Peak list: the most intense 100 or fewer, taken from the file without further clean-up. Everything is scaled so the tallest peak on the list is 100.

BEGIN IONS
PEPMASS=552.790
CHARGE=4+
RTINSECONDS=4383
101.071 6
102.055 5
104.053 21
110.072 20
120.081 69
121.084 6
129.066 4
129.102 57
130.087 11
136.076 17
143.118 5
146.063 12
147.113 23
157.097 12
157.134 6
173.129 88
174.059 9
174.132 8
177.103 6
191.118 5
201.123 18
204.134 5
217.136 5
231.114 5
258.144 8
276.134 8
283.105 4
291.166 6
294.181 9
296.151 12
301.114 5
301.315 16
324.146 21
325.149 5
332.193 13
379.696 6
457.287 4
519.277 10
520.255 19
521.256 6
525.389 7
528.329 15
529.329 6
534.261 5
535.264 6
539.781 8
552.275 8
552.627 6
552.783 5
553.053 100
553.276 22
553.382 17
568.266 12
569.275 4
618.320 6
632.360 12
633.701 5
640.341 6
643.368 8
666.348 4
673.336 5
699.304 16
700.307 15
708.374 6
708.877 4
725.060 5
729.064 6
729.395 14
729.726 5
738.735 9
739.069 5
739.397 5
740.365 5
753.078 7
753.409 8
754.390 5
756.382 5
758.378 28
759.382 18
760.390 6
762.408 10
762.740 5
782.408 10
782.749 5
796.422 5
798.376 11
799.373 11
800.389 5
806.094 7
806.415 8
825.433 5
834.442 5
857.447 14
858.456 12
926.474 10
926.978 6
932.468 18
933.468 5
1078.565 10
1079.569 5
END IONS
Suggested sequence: SLGVSTTFHSLPNLNHELNK 0.99
Modified residues: none
Molecular formula: C97H154N28O31
Explained intensity: 31%
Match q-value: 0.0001
Protein match: Lysophospholipase-like protein 1 (Lyplal1, Q3UFF7)
Protein positions: 197-216
Taxon: Mus musculus
Observed mass: 2207.131 Da
Stretches of unproven order: S1-L2, S5-F8, H9-L11, P12-L14, H16-N19
Matched peaks: 102.06 [imm. E] | 110.07 [imm. H] | 120.08 [imm. F] | 121.08 [imm. F isotope] | 129.10 [y1-H2O] | 130.09 [y1-NH3] | 147.11 [y1] | 173.13 [a2] | 174.13 [a2 isotope] | 201.12 [b2] | 258.14 [b3] | 539.78 [y9++] | 640.34 [y5] | 708.37 [y12++] | 708.88 [y12++ isotope] | 754.39 [y6] | 926.47 [y16++] | 926.98 [y16++ isotope] | 1078.57 [y9] | 1079.57 [y9 isotope]

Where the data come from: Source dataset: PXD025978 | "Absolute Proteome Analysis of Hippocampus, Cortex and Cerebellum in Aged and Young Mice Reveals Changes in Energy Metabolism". The sample derives from Mus musculus. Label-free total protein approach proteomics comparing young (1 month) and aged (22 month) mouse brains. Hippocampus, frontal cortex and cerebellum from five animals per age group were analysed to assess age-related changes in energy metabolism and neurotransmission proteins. Protein digestion was performed with trypsin. MS2 spectra: HCD, acquired on Q Exactive HF.